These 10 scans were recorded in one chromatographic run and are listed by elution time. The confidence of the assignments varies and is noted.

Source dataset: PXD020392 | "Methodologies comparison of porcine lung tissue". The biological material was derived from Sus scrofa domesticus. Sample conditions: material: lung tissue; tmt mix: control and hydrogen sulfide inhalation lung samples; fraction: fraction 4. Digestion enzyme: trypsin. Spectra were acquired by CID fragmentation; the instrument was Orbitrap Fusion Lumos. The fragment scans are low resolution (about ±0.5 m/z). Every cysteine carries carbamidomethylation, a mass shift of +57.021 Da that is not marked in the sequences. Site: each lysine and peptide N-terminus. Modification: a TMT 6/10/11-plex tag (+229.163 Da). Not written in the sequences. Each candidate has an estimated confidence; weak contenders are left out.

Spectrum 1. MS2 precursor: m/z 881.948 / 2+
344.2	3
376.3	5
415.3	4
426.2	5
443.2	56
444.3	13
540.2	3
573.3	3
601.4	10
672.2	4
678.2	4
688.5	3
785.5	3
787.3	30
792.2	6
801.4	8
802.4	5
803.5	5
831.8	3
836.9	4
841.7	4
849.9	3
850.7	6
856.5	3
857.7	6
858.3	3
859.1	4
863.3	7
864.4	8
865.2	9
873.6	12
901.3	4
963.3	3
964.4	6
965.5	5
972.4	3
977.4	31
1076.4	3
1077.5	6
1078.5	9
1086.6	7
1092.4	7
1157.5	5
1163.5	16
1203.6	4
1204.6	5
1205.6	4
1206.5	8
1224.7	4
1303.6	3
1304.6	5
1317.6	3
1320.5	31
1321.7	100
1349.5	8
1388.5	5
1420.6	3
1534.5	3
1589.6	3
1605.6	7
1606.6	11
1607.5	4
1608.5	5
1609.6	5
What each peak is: y4 at 443.2, b5 at 801.4, b6 +Y at 964.4, b7 +L at 1077.5, b8 +Q at 1205.6, b9 +N(deam) at 1320.5, y4-NH3 at 426.2, y5-H2O at 540.2, b9-NH3 at 1303.6, precursor-NH3 2+ at 873.6, y4 isotope at 444.3, b5 isotope at 802.4, b6 isotope at 965.5
Proposed sequence: EQSNIYLQN(deam)GPNR
Estimated confidence: 75%

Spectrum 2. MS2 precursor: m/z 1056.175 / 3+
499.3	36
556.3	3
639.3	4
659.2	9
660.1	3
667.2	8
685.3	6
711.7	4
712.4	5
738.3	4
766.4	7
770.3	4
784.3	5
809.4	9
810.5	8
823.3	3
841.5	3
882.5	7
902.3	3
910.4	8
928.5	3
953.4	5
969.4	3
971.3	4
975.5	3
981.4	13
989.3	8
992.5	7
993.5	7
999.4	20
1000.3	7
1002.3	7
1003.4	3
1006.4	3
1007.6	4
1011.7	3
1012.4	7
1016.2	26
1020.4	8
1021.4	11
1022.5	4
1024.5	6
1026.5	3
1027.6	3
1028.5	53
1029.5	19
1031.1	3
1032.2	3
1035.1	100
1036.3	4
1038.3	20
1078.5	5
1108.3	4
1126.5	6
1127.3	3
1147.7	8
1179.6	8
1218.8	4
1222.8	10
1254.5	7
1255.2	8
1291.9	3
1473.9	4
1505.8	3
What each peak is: y5 at 809.4, y7 +GD at 981.4, y16 2+ at 1020.4, b4 at 659.2, b8 at 1126.5, b4 isotope at 660.1, b8 isotope at 1127.3
Proposed sequence: EGQDHSQDM(ox)ELVETRPSGDGTFQK selected as M+1
Estimated confidence: 60%

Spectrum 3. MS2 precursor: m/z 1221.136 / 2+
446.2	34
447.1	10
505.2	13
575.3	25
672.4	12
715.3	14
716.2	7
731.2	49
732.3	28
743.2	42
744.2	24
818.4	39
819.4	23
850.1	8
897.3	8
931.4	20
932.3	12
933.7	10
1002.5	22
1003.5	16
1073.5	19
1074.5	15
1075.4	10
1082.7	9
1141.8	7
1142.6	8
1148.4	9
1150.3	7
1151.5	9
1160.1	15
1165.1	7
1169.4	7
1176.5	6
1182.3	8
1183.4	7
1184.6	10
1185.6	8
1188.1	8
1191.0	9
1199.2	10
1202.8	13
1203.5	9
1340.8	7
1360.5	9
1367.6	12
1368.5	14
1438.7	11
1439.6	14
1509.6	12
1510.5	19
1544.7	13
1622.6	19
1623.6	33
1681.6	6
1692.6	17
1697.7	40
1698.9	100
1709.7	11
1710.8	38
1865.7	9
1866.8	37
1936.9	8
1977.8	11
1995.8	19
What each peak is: y2 +EK at 505.2, y4 +PE at 731.2, y5 +S at 818.4, y6 +L at 931.4, y7 +A at 1002.5, y8 +A at 1073.5, y9 +Q(deam) at 1202.8, y11 +SA at 1360.5, y13 +PS at 1544.7, y15 +PG at 1698.9, y15 2+ at 850.1, y17 +PA at 1866.8, y18 +E at 1995.8, b2 +TD at 446.2, b3 +E at 575.3, b4 +P at 672.4, b5 +A at 743.2, b7 +PG at 897.3, b12 at 1368.5, b13 +A at 1439.6, b14 +A at 1510.5, b15 +L at 1623.6, b16 +S at 1710.8, b18 +PE at 1936.9, y9-H2O at 1184.6, y15-NH3 at 1681.6, b10-H2O at 1150.3, b16-H2O at 1692.6, a5 at 715.3, b2 isotope at 447.1, y4 isotope at 732.3, b5 isotope at 744.2, y5 isotope at 819.4, y6 isotope at 932.3, y7 isotope at 1003.5, y8 isotope at 1074.5
Proposed sequence: TDEPAPGPSSAQ(deam)AALSPEEK
Estimated confidence: 85%
Other contenders: TDEPAPGPSSAQAALSPEEK selected as M+1 (prob. 5%)
Deamidation and a 13C precursor both add about 1 Da.
Formula: C99[13C]8H171N23[15N]2O39
Theoretical neutral mass: 2440.2375 Da
Bond coverage: 13 of 19
Order not shown by the fragments: T1-D2, P6-G7, P8-S9, S10-A11, P17-E18, E19-K20

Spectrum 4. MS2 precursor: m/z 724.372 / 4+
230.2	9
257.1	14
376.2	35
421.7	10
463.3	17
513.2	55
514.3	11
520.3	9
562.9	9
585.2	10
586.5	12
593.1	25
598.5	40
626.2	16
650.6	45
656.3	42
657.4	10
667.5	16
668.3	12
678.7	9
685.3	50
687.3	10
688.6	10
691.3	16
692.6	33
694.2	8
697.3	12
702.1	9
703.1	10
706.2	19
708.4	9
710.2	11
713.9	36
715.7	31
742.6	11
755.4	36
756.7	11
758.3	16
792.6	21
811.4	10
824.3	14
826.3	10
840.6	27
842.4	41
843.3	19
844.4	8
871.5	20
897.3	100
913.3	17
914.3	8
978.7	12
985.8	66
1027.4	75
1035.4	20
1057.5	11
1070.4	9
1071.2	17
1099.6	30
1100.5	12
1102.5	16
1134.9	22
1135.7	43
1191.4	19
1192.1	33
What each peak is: y1 +K at 376.2, y2 +H at 513.2, y2 2+ at 257.1, y4 +AL at 697.3, y5 +E at 826.3, y6 2+ +V at 463.3, y10 2+ at 667.5, y14 2+ at 897.3, y14 3+ at 598.5, y15 2+ +Y at 978.7, y16 2+ +P at 1027.4, y16 3+ at 685.3, y17 2+ +S at 1070.4, y17 3+ at 713.9, b5 at 585.2, b6 +A at 656.3, b7 +V at 755.4, b8 +S at 842.4, b10 +PY at 1102.5, b12 2+ +PT at 650.6, b18 2+ at 985.8, b19 2+ +V at 1035.4, b20 2+ +E at 1099.6, b21 2+ +A at 1134.9, b22 2+ +L at 1191.4, b8-H2O at 824.3, y2 isotope at 514.3, b6 isotope at 657.4, b8 isotope at 843.3
Proposed sequence: GGPGSAVSPYPTFNPSSDVEALHK plus a sodium ion in place of a proton (+21.982 Da), site not determined
Estimated confidence: 90%

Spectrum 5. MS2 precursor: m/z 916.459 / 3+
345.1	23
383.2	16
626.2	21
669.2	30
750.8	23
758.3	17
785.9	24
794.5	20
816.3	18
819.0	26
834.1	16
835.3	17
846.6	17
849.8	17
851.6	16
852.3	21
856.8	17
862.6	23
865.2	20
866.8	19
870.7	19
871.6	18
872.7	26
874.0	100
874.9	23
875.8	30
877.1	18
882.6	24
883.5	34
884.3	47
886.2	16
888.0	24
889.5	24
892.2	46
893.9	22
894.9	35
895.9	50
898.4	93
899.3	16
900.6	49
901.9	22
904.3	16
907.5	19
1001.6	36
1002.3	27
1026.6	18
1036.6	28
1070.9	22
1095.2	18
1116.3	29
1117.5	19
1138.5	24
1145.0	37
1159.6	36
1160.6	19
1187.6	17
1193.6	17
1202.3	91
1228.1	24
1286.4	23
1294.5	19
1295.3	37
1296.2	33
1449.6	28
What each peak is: y3 +AVR at 345.1, y8 at 872.7, y9 +Q(deam) at 1001.6, b10 2+ at 750.8, b11 2+ +M at 816.3, b12 2+ +D at 874.0, b17 2+ at 1145.0, b18 2+ +N at 1202.3
Proposed sequence: TRPEFYLNSYMDQ(deam)QSVVNAVR
Estimated confidence: 75%
Other contenders: TRPEFYLNSYMDQQSVVN(deam)AVR (prob. 20%)
The doubt is over which residue is modified.

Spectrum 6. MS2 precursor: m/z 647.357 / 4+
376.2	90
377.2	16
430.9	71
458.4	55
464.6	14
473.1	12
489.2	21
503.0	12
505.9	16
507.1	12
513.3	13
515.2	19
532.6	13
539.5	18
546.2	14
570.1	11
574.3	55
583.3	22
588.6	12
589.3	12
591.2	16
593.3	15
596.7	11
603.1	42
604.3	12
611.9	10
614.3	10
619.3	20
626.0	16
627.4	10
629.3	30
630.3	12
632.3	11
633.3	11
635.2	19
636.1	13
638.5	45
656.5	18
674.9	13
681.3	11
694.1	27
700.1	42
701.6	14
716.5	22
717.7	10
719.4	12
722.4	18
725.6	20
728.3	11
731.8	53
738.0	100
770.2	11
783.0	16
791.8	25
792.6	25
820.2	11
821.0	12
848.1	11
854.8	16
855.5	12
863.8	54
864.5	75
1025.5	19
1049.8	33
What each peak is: y1 +K at 376.2, y2 +I at 489.2, y3 +G at 546.2, b3 +GEP at 513.3, b17 2+ at 864.5, b21 2+ at 1049.8, y1 isotope at 377.2
Proposed sequence: GEPGPPGPYGPPGAPGIGQQGIK
Estimated confidence: 75%

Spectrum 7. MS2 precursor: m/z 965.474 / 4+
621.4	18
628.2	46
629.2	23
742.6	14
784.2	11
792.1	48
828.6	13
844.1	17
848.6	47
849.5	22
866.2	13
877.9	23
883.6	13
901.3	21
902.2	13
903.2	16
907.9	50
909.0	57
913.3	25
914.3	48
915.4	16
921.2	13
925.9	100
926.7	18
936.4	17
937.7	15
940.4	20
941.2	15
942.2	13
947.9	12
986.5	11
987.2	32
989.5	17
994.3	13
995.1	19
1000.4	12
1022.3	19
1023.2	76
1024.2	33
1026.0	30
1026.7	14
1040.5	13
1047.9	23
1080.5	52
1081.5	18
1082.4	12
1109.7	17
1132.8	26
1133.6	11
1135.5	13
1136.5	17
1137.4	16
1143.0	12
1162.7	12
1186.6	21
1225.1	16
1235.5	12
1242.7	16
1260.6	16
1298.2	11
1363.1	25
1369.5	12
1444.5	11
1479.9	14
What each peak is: y5 at 628.2, y9 at 1135.5, b11 2+ at 742.6, b12 2+ +V at 792.1, b13 2+ +L at 848.6, b14 2+ +M at 914.3, b15 2+ +C at 994.3, b21 2+ at 1298.2, b23 2+ +Q(deam)Y at 1444.5, b24 2+ +A at 1479.9, y5 isotope at 629.2
Proposed sequence: DHLPPPEEEPLVLMCGPPPM(ox)IQ(deam)YACLPNLER
Estimated confidence: 30%
Other contenders: DHLPPPEEEPLVLMCGPPPM(ox)IQYACLPN(deam)LER (prob. 5%); DHLPPPEEEPLVLMCGP(ox)PPMIQ(deam)YACLPNLER (prob. 5%); DHLPPPEEEPLVLMCGPP(ox)PMIQ(deam)YACLPNLER (prob. 5%)
The doubt is over which residue is modified.

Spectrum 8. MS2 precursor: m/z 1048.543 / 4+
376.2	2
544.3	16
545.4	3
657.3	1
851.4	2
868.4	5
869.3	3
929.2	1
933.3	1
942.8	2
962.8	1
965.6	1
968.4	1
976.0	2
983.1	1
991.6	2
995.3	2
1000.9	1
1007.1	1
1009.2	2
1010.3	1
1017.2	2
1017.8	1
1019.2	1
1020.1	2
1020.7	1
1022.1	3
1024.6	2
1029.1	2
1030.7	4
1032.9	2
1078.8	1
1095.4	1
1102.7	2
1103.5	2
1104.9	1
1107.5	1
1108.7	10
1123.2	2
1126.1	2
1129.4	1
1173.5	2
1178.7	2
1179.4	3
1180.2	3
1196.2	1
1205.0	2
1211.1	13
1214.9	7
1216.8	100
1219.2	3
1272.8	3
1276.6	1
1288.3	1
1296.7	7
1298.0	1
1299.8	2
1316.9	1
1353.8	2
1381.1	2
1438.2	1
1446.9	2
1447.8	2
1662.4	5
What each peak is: y3 +PAK at 544.3, y6 +PNI at 868.4, b15 2+ at 1123.2, b18 2+ +LAY at 1296.7, b24 2+ at 1662.4, b24 3+ at 1108.7, b27 3+ +PNI at 1216.8, b10-H2O at 1353.8, y3 isotope at 545.4, y6 isotope at 869.3
Proposed sequence: ATAELIWLN(deam)EKEEEELAYDWSDNNPNIPAK
Estimated confidence: 30%
Other contenders: ATAELIWLNEKEEEELAYDWSDNNPNIPAK selected as M+1 (prob. 30%); ATAELIWLNEKEEEELAYDWSDNN(deam)PNIPAK (prob. 10%); ATAELIWLNEKEEEELAYDWSDN(deam)NPNIPAK (prob. 10%)

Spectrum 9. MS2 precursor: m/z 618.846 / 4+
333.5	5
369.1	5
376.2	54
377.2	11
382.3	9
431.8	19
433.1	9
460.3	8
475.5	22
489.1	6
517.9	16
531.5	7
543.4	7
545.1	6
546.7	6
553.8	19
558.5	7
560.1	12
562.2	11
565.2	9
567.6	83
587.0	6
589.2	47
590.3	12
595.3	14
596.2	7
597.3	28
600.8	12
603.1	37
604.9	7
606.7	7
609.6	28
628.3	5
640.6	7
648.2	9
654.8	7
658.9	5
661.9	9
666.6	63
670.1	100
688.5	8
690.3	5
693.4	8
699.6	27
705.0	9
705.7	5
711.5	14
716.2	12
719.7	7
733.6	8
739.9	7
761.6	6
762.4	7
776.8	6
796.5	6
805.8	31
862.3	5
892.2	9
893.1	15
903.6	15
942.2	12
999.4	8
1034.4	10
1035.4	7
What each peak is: y1 +K at 376.2, y3 +NV at 589.2, y4 +V at 688.5, y9 2+ at 670.1, y10 2+ +V at 719.7, y12 2+ +GD at 805.8, y14 2+ +PV at 903.6, b3 +TSF at 565.2, b4 +T at 666.6, b8 at 1034.4, b9 2+ +V at 567.6, b15 2+ at 942.2, y2 or y6 2+ at 475.5, y1 isotope at 377.2, y3 isotope at 590.3, b8 isotope at 1035.4
Proposed sequence: TSFTPVGDVFELNFVNVK selected as M+1
Estimated confidence: 99%
Formula: C110[13C]8H181N23[15N]2O32
Theoretical neutral mass: 2470.3514 Da
Bond coverage: 8 of 17
Order not shown by the fragments: T1-F3, P5-V6, G7-D8, F10-F14, N16-V17

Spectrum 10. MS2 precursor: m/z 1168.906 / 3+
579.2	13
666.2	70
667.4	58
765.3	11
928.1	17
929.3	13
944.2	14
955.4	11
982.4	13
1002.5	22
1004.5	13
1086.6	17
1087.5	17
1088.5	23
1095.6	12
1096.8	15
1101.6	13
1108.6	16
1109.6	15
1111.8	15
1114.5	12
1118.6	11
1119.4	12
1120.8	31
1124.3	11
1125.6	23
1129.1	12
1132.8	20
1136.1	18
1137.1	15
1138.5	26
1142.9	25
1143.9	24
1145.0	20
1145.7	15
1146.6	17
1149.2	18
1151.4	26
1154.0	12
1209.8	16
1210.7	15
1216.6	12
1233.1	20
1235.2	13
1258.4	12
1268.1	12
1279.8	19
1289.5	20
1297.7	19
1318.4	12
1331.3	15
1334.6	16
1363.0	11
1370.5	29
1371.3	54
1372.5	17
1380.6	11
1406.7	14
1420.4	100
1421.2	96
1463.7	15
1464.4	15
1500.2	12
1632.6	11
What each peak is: y5 at 579.2, y6 +S at 666.2, y7 +V at 765.3, y13 at 1371.3, b19 2+ at 1095.6, b21 2+ +VE at 1209.8, b24 2+ +SAY at 1370.5, y9-NH3 at 982.4, y22-H2O 2+ at 1120.8, b20-H2O 2+ at 1136.1, b23-H2O 2+ at 1279.8, y10 or b19-H2O 2+ at 1086.6, y13 isotope at 1372.5
Proposed sequence: AMTPEQEETASLLSSVTQGVESAYVSPSGYR selected as M+1
Estimated confidence: 55%